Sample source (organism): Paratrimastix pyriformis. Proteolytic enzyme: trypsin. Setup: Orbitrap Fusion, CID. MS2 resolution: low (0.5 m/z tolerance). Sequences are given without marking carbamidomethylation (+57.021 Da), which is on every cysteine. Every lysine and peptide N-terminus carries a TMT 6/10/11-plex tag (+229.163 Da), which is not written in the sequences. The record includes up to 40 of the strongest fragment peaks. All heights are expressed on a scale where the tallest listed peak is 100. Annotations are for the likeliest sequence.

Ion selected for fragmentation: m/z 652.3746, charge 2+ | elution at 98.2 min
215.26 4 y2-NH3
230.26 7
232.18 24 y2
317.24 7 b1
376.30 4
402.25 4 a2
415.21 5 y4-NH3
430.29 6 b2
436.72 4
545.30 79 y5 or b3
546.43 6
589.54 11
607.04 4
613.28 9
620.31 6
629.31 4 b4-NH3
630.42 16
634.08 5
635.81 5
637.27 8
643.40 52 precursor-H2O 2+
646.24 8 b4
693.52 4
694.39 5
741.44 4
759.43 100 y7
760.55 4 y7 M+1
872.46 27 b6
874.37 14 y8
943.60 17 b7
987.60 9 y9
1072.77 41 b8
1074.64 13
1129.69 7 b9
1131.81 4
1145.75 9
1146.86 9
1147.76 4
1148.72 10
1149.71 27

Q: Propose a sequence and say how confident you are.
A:
1) SIDTILAEGR [99%]

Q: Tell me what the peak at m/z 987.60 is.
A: Identity of m/z 987.60: y9 - the last 9 residues (IDTILAEGR), charge 1+.

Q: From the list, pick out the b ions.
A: b1, b2, b4, b6, b7, b8 and b9.

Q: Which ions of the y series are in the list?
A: y2, y7, y8 and y9.

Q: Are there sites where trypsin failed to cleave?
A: No, none.